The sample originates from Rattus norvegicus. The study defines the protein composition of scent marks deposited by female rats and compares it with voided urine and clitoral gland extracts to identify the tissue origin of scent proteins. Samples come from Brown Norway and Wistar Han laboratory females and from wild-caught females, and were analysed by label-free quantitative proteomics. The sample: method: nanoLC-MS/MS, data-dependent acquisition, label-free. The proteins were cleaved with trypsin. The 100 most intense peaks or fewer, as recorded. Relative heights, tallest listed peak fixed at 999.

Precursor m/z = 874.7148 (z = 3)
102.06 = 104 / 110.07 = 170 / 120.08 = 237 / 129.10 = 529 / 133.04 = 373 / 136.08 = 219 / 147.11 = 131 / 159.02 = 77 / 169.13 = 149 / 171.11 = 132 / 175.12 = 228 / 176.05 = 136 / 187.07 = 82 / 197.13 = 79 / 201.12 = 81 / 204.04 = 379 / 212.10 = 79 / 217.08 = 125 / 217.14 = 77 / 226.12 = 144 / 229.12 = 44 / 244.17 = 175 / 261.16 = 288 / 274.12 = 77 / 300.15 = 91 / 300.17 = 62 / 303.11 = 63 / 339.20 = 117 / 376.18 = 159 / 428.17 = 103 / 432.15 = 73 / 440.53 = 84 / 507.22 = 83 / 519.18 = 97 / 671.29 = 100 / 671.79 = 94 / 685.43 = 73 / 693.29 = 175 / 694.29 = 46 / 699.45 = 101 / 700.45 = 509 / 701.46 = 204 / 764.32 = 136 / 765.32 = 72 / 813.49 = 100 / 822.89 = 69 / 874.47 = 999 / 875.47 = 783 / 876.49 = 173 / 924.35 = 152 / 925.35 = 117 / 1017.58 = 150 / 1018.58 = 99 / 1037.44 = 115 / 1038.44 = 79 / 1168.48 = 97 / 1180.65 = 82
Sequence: [+43.0058]-C[+57.0215]VEAHKEEVTDLMLC[+57.0215]AGEMDGGK - 0.90
Precursor mass error: -0.2 ppm
Bond coverage: 13 of 22
Peak identities:
mz,ion
102.06,imm. E
110.07,imm. H
129.10,y1-H2O
133.04,imm. C(cam)
147.11,y1
176.05,a1
204.04,b1
261.16,y3
300.15,int VEA
303.11,b2
376.18,y4
432.15,b3
507.22,y5
671.29,b11^2
671.79,b11^2 iso1
693.29,y7
694.29,y7 iso1
764.32,y8
765.32,y8 iso1
924.35,y9
925.35,y9 iso1
1037.44,y10
1038.44,y10 iso1
1168.48,y11